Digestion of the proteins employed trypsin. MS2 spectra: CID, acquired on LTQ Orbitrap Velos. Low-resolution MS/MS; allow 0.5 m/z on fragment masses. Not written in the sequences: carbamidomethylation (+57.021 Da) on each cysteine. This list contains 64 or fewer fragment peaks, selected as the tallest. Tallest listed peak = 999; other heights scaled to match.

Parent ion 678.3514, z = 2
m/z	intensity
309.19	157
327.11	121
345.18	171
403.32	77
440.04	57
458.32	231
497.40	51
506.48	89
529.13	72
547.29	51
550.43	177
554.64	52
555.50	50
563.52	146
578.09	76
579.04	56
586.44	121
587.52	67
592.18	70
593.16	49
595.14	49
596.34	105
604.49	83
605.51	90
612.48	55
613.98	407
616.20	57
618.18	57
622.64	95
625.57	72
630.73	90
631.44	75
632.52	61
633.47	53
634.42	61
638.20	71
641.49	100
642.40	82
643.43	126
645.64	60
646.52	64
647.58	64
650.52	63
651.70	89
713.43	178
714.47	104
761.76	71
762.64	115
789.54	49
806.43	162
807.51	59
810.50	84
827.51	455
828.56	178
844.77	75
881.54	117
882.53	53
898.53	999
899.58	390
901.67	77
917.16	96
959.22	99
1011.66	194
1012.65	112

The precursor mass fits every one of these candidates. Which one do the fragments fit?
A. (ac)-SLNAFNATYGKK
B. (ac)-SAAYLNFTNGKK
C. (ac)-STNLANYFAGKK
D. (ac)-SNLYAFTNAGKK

The peptide is (ac)-STNLANYFAGKK (C). How many b and y ions match? 3 for A, 4 for B, 15 for C and 5 for D.

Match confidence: 99%
Labelled peaks: {"898.53": "y8", "827.51": "y7", "613.98": "y11 2+", "899.58": "y8 13C", "458.32": "b4", "1011.66": "y9", "713.43": "y6", "828.56": "y7 13C", "550.43": "y5", "345.18": "b3", "806.43": "b7", "563.52": "y10 2+", "643.43": "b6", "327.11": "b3-H2O", "881.54": "y8-NH3", "1012.65": "y9 13C", "714.47": "y6 13C", "506.48": "y9 2+", "810.50": "y7-NH3", "403.32": "y4", "807.51": "b7 13C", "882.53": "y8-NH3 13C"}